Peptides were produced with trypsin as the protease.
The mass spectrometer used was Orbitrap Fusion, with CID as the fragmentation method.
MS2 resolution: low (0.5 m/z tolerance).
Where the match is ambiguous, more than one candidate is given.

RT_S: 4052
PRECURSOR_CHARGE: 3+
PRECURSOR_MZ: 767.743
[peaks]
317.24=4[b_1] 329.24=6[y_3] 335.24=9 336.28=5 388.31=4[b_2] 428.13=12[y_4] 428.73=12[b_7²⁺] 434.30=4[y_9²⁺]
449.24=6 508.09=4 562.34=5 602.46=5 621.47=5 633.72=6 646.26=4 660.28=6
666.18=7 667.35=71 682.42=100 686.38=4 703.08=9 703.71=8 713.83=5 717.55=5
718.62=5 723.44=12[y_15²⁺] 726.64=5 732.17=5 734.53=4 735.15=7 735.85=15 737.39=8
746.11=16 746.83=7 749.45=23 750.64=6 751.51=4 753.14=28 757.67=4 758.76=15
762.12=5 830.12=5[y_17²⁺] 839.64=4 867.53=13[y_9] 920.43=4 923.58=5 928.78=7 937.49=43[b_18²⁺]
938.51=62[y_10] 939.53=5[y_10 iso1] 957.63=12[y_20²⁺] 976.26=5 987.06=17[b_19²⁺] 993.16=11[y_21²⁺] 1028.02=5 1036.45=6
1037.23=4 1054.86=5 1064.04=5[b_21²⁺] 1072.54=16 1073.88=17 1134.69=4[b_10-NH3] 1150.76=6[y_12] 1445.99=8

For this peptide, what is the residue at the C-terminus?
The residue is arginine (R).

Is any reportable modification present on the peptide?
Yes, specifically a TMT 6/10/11-plex tag on the N-terminus.

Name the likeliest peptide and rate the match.
- (+229.16)-SAGPTGRPPTPDAPAAAEVPGR (0.99)

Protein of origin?
YTH domain-containing protein (PAPYR_9776, A0ABQ8UBP3), residues 783 to 804.

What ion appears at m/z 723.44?
The signal at m/z 723.44 is annotated y_15²⁺: the last 15 residues (PPTPDAPAAAEVPGR), charge 2+.